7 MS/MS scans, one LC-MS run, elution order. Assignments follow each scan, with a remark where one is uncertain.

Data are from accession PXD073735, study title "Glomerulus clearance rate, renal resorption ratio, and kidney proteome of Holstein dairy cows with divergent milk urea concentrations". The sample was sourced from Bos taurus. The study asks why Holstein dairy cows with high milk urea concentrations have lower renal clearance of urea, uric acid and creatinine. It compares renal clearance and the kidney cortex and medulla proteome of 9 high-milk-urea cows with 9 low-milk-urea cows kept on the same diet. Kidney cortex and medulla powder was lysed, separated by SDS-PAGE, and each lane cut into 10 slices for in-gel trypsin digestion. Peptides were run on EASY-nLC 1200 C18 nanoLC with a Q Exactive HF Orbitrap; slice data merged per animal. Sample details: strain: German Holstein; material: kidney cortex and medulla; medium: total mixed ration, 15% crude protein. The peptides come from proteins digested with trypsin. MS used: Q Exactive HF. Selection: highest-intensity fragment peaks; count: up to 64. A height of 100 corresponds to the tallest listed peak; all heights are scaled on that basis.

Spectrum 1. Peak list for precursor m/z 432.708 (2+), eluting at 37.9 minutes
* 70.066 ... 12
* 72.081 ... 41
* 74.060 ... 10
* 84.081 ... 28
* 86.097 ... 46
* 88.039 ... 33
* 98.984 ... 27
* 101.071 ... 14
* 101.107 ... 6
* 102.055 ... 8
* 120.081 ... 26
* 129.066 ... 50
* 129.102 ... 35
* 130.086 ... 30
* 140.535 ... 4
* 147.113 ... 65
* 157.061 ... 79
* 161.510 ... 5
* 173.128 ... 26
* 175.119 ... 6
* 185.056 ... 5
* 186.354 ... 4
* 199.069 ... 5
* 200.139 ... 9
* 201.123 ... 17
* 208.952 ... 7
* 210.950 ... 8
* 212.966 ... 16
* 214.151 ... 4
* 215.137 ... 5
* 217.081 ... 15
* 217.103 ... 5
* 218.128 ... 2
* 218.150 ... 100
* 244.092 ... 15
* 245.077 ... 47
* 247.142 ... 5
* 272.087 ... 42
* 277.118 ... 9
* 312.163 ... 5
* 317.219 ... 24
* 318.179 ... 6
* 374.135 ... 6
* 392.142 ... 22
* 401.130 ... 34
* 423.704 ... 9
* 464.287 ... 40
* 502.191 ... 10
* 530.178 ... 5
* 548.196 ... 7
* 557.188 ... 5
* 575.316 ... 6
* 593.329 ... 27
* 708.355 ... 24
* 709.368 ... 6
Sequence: (+27.99)-GADEFVAK (90%)
Identified fragments:
y(1): 147.11
y(2): 218.15
y(3): 317.22
y(4): 464.29
y(5): 593.33
y(6): 708.36
b(2): 157.06
b(3): 272.09
b(4): 401.13
b(5): 548.20
y(1)-18: 129.10
y(1)-17: 130.09
y(2)-18: 200.14
y(2)-17: 201.12
y(5)-18: 575.32
a(2): 129.07
a(3): 244.09
precursor-18^2+: 423.70
DE-28 internal: 217.08
DE internal: 245.08
FV internal: 247.14
EF internal: 277.12
FVA internal: 318.18
DEF-18 internal: 374.14
DEF internal: 392.14
imm(V): 72.08
imm(K-17): 84.08
imm(D): 88.04
imm(K): 101.11
imm(E): 102.06
imm(F): 120.08

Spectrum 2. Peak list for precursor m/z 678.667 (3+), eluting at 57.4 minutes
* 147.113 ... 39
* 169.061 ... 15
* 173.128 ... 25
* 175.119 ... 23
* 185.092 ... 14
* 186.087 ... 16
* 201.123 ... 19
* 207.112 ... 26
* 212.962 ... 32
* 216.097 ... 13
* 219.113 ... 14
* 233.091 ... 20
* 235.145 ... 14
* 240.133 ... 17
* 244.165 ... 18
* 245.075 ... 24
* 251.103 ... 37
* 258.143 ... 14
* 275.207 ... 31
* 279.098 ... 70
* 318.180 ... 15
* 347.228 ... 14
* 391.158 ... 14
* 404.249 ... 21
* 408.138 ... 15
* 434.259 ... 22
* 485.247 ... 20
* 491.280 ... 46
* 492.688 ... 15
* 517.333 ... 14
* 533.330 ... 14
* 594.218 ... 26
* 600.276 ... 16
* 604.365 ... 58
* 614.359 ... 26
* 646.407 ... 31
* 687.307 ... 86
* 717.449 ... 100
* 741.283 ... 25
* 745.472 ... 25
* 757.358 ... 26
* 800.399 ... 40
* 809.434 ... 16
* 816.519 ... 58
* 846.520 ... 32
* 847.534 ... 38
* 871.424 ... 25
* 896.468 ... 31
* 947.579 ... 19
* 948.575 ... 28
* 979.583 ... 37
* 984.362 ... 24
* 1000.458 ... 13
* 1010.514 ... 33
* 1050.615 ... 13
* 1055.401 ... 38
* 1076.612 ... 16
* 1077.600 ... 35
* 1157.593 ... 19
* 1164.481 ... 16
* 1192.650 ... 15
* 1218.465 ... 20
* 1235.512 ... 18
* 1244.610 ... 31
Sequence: GQKC(+47.98)EFQDAYVLLSEKK (90%)
Identified fragments:
y(1): 147.11
y(2): 275.21
y(3): 404.25
y(4): 491.28
y(5): 604.37
y(6): 717.45
y(7): 816.52
y(8): 979.58
y(9): 1050.62
b(2): 186.09
b(4)^2+: 233.09
b(5): 594.22
b(6): 741.28
b(8): 984.36
b(8)^2+: 492.69
b(9): 1055.40
b(10): 1218.47
b(2)-17: 169.06
FQD internal: 391.16

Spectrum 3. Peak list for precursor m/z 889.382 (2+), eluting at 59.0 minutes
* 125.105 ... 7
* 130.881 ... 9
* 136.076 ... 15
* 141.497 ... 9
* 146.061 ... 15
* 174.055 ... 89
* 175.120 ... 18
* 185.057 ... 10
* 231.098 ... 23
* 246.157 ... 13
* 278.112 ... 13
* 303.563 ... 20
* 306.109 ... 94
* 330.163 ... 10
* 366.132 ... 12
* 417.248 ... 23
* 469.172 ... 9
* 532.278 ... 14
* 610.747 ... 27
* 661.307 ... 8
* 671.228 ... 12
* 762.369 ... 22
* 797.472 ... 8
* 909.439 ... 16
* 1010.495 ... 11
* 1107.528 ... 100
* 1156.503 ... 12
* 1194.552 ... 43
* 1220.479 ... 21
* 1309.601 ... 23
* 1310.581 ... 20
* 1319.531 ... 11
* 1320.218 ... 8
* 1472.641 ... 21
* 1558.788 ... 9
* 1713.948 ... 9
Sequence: SW(+31.99)YDSPTFTEDLER (90%)
Identified fragments:
y(1): 175.12
y(3): 417.25
y(4): 532.28
y(5): 661.31
y(6): 762.37
y(7): 909.44
y(8): 1010.50
y(9): 1107.53
y(10): 1194.55
y(11): 1309.60
y(12): 1472.64
b(2): 306.11
b(3): 469.17
b(5): 671.23
a(2): 278.11
TE internal: 231.10
YDS internal: 366.13
imm(Y): 136.08

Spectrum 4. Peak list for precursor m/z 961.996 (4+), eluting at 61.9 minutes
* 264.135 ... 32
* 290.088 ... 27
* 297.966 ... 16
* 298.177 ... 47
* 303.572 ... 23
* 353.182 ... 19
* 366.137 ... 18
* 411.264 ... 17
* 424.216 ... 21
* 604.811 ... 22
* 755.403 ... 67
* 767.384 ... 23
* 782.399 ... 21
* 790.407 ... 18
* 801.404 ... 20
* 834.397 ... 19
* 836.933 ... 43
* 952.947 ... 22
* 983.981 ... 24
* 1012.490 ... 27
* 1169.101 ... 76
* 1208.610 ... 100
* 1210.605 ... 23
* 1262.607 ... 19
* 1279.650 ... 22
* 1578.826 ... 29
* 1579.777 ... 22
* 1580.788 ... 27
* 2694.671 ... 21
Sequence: SPIIFENPTYSSKDTAITVAQPTTAPVTESATVYNK isolated at M+3 (85%)
Identified fragments:
y(3): 424.22
y(7): 782.40
y(9): 1012.49
y(11): 1208.61
y(11)^2+: 604.81
y(12): 1279.65
y(15): 1578.83
b(3): 298.18
b(4): 411.26
b(7): 801.40
b(14): 1579.78
y(12)-17: 1262.61
b(14) M+1: 1580.79

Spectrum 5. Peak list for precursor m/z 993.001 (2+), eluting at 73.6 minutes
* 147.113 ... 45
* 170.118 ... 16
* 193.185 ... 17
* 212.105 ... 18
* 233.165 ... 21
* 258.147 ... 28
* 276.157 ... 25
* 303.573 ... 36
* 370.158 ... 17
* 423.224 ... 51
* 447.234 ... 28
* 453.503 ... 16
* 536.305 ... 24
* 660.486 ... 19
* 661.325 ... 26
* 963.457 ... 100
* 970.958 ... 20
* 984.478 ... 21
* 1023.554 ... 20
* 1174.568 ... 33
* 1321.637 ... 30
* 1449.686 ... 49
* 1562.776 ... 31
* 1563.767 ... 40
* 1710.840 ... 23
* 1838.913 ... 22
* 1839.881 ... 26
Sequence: (+27.99)-YVRPGGGFTPNFQLFEK (70%)
Identified fragments:
y(1): 147.11
y(2): 276.16
y(3): 423.22
y(4): 536.31
b(3): 447.23
b(9): 963.46
b(11): 1174.57
b(12): 1321.64
b(12)^2+: 661.33
b(13): 1449.69
b(14): 1562.78
b(16): 1838.91
y(2)-18: 258.15
precursor-17^2+: 984.48
PN internal: 212.11
b(14) M+1: 1563.77

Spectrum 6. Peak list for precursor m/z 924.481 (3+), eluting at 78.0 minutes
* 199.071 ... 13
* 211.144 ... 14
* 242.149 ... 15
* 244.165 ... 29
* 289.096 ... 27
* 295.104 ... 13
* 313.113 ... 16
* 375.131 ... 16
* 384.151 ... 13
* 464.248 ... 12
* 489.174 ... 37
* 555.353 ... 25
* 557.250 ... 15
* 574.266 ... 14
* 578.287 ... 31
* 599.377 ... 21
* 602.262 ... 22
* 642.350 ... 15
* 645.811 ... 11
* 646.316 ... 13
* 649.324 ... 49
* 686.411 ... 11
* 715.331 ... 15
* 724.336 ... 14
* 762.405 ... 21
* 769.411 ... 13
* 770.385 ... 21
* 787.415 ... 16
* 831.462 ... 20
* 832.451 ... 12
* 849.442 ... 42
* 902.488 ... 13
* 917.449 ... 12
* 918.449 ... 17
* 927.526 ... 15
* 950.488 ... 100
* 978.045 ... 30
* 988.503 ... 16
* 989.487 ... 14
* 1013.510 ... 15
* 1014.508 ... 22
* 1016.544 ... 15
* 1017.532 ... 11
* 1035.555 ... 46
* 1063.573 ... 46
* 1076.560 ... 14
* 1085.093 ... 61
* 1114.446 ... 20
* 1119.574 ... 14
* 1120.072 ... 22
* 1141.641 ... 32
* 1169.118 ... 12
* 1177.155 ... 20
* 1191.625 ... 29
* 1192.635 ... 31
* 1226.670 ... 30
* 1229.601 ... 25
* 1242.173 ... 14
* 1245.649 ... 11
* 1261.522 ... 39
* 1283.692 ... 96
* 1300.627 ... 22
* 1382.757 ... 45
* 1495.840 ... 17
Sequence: GGC(+71.04)EAIVDTGTSLIVGPVEEVRELQK isolated at M+1 (90%)
Identified fragments:
y(10): 1226.67
y(11): 1283.69
y(11)^2+: 642.35
y(12): 1382.76
y(13): 1495.84
y(17)^2+: 927.53
y(18)^2+: 978.05
y(19)^2+: 1035.56
y(20)^2+: 1085.09
y(21)^2+: 1141.64
y(22)^2+: 1177.16
b(3): 289.10
b(5): 489.17
b(6): 602.26
y(8)-17: 1013.51
y(20)-17^2+: 1076.56
a(6): 574.27
C(+71.04)EA internal: 375.13
y(8)-17 M+1: 1014.51

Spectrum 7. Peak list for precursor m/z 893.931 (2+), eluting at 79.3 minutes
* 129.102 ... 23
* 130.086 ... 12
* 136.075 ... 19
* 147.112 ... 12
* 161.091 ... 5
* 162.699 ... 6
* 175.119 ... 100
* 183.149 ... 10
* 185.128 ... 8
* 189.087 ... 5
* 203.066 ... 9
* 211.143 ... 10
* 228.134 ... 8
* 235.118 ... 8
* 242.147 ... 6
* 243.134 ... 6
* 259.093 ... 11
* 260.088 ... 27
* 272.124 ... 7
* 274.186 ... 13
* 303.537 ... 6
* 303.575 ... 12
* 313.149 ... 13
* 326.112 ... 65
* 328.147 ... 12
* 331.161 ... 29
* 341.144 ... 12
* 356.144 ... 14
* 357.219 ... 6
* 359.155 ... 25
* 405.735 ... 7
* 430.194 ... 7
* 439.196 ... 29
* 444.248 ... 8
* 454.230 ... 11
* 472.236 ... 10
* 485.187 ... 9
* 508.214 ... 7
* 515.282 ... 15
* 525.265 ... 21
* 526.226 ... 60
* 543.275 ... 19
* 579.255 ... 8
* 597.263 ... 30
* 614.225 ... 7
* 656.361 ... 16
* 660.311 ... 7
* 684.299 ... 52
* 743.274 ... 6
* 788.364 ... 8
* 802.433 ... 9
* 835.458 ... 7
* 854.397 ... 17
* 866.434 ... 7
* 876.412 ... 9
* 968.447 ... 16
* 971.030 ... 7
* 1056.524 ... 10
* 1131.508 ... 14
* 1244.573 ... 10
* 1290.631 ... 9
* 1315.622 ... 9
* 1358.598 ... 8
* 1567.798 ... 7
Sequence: SDGVLALYNGLSASLC(+47.98)R (90%)
Identified fragments:
y(1): 175.12
y(2): 326.11
y(3): 439.20
y(4): 526.23
y(5): 597.26
y(6): 684.30
y(8): 854.40
y(9): 968.45
y(10): 1131.51
y(11): 1244.57
y(12): 1315.62
b(2): 203.07
b(3): 260.09
b(4): 359.16
b(5): 472.24
b(6): 543.28
b(7): 656.36
y(4)-18: 508.21
y(5)-18: 579.26
y(15)-17: 1567.80
b(4)-18: 341.14
b(5)-18: 454.23
b(6)-18: 525.27
a(4): 331.16
a(6): 515.28
LA internal: 185.13
DGV internal: 272.12
imm(Y): 136.08